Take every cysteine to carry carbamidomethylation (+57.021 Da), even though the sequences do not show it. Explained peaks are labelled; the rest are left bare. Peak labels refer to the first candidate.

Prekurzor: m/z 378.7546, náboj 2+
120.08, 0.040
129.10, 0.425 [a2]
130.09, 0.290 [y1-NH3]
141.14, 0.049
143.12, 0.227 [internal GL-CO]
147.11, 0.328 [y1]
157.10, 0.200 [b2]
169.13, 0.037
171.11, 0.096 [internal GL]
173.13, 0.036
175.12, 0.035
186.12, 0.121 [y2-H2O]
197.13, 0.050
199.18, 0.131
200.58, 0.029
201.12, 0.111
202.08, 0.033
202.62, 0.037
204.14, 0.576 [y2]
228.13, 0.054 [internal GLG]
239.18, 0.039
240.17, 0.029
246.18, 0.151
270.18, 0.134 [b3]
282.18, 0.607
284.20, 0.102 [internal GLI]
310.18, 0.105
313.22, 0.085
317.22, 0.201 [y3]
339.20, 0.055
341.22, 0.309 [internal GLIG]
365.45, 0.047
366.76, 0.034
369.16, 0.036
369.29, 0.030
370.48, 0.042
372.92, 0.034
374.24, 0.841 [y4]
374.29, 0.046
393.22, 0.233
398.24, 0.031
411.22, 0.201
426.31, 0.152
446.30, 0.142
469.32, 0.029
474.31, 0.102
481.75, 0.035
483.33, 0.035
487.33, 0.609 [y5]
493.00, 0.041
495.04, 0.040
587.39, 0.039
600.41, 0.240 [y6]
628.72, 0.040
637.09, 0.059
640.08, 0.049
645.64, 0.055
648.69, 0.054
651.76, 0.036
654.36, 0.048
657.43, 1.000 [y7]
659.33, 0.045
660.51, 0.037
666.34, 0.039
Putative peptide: VGLIGLGK
Chance of being right: 0.99
PTMs: none
Molecular formula: C35H65N9O9
Intensity explained: 62%
Bond coverage: 7 of 7
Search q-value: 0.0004
Measured neutral mass: 755.495 Da
Order not fixed by the main ion series: none

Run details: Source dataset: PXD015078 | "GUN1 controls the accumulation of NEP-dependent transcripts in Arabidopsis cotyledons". The material is from Arabidopsis thaliana. The sample: strain: Col-0; genotype: wild type; material: seedlings (cotyledons); treatment: lincomycin; time: 6 days after sowing; extract: soluble protein fraction. The peptides result from digestion with trypsin. Acquired on Q Exactive.